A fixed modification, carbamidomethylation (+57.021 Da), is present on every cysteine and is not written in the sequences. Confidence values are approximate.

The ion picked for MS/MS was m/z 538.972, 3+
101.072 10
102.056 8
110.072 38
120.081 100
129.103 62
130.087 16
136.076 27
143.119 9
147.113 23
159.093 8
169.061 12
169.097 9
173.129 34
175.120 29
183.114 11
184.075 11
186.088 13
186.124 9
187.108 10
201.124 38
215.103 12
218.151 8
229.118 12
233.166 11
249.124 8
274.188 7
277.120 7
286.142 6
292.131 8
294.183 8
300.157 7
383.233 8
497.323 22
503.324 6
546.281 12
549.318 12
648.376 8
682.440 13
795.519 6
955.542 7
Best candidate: VDLGFKAMIHTLAAK (90%)
Modifications: none; Monoisotopic mass: 1613.8963 Da; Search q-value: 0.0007; Taxon: Neurospora crassa; Precursor neutral mass: 1613.894 Da; Residues whose order the peaks leave open: V1-D2, L3-K6, A7-H10, T11-A13
Marked peaks: 147.113 = y1 +K; 218.151 = y2 +A; 503.324 = y5 +TLA; 955.542 = y9; 215.103 = b2 +VD; 129.103 = y1-H2O; 130.087 = y1-NH3; 201.124 = y2-NH3; 187.108 = a2; 286.142 = internal-DLG; 110.072 = immonium H; 120.081 = immonium F

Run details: This sample is of Neurospora crassa origin. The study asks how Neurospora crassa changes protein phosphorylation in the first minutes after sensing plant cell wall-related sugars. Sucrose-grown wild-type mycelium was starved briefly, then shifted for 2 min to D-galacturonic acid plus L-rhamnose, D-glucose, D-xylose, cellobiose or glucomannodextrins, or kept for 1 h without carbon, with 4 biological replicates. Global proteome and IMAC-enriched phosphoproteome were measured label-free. The sample: strain: FGSC 2489; genotype: wild type; medium: Vogel's salts, pre-grown on 2% sucrose; treatment: D-xylose; dose: 2 mM; time: 2 minute. Proteins were proteolysed with trypsin. Analysis was carried out on Q Exactive.